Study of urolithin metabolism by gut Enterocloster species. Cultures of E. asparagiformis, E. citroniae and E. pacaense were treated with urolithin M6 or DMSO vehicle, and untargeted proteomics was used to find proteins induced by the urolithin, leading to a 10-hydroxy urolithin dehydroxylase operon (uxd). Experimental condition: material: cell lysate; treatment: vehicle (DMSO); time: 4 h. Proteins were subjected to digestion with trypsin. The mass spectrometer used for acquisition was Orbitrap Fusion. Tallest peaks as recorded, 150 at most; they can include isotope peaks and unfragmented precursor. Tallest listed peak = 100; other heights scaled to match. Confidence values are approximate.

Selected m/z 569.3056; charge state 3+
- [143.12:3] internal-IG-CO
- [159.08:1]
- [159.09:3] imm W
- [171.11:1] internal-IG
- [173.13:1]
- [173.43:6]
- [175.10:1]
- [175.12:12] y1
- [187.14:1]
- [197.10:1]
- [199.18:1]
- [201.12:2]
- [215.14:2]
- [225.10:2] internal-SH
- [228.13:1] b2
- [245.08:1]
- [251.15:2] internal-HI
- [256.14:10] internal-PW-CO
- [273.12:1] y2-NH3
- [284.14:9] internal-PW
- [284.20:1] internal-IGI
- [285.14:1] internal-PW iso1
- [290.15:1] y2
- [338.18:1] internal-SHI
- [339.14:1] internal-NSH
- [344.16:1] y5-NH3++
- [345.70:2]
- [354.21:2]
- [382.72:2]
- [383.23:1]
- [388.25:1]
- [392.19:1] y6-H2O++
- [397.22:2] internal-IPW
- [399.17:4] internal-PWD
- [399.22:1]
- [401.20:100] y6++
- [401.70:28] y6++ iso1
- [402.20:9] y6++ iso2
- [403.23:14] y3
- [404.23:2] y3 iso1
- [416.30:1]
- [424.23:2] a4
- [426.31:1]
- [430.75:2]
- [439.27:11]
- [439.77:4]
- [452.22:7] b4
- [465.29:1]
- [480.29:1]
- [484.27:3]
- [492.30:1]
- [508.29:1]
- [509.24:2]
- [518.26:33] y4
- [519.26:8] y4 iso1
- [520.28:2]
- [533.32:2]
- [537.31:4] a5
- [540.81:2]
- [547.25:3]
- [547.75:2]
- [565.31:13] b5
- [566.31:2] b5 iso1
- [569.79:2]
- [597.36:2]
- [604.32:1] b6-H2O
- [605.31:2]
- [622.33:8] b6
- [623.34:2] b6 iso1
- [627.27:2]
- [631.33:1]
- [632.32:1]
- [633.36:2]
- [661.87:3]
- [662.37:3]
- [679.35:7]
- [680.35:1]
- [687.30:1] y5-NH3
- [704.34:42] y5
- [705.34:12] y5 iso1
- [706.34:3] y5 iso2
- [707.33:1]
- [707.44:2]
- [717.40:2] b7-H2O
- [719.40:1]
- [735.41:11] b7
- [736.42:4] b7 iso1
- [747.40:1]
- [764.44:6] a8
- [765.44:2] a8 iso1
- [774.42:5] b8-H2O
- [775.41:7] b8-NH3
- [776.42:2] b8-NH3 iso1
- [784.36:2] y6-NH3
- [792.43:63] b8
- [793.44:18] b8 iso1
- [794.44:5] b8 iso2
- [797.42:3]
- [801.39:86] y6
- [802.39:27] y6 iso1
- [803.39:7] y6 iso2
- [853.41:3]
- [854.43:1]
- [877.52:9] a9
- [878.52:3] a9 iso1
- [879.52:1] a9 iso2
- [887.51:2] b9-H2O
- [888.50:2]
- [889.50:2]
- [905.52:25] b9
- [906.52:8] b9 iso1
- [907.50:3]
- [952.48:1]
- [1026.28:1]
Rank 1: LNSHIGIGIPWDLDR (99%)
Modified residues: none
Chemical formula: C77H120N22O22
Calculated mass: 1704.8948 Da
Mass error: +0.1 ppm
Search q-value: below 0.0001
Precursor neutral mass: 1704.895 Da